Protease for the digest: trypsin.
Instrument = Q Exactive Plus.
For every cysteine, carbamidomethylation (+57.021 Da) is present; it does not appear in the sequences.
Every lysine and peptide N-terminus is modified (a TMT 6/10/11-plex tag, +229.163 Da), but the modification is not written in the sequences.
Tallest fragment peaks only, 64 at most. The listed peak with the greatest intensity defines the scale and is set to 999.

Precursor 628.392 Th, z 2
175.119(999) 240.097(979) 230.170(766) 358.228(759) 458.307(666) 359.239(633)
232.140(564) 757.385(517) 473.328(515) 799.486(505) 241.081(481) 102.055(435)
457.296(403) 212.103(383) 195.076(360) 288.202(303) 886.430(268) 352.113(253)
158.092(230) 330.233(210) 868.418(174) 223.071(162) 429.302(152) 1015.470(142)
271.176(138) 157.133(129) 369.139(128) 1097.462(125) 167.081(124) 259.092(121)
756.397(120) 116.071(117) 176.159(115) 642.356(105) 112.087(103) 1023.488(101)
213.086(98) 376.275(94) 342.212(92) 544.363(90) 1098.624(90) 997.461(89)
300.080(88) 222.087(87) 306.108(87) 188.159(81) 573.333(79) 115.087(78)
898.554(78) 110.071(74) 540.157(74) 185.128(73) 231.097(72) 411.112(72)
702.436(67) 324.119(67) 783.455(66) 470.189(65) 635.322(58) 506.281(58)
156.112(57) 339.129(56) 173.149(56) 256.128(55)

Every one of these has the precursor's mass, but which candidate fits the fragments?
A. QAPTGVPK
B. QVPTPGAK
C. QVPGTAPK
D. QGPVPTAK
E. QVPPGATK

The answer is C.

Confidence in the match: 99%
Fragment assignments: 230.170 = intact tag, 256.128 = internal PGT, 330.233 = a1, 358.228 = b1, 376.275 = y1, 429.302 = a2, 457.296 = b2, 473.328 = y2, 544.363 = y3, 702.436 = y5, 783.455 = b6, 799.486 = y6, 898.554 = y7